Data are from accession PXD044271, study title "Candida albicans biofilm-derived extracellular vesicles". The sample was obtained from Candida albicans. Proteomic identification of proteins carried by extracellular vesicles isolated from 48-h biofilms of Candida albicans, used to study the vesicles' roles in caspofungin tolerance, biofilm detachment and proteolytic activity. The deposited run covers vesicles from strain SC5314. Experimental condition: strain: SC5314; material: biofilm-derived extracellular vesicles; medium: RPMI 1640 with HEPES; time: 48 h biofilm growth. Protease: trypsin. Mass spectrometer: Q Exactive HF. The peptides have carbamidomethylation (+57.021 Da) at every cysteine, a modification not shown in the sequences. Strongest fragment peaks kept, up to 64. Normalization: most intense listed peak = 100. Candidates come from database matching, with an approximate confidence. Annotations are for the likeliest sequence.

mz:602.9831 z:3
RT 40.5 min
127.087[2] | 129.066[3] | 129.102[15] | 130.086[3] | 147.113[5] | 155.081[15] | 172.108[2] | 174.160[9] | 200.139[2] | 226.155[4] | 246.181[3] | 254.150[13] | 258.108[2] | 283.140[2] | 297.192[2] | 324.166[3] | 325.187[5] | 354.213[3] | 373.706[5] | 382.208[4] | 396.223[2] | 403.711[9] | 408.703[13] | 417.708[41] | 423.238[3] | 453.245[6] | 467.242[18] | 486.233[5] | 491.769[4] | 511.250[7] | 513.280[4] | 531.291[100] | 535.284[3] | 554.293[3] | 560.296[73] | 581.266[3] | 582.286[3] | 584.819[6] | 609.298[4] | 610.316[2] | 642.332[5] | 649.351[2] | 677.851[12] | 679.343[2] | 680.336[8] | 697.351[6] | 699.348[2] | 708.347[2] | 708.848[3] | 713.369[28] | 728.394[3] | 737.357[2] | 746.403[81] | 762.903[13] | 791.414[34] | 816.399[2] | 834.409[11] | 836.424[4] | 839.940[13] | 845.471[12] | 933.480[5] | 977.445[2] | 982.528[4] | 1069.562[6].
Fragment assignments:
129.07,b2
129.10,y1-H2O
130.09,y1-NH3
147.11,y1
246.18,y2
254.15,internal PGV
258.11,internal AAD
283.14,b4
324.17,internal VSH
325.19,internal APGV
354.21,a5
373.71,y7^2
382.21,b5
396.22,internal PGVAA
423.24,y8^2
453.25,b6
491.77,y9^2
511.25,internal PGVAAD
535.28,y10^2
560.30,y17^3
584.82,y11^2
642.33,y12^2
649.35,y6
677.85,y13^2
713.37,y14^2
728.39,y7-H2O
746.40,y7
762.90,y15^2
791.41,y16^2
839.94,y17^2
845.47,y8
982.53,y9
1069.56,y10
Candidates, best first:
1) GAPGVAADVSHVPTNSTVK: 99%
Mods: none; Molecular formula: C77H127N23O27; Theoretical neutral mass: 1805.9272 Da; Backbone bonds with an ion: 14 of 18; Taxon: Candida albicans; Stretches of unproven order: G1-A2, T14-T17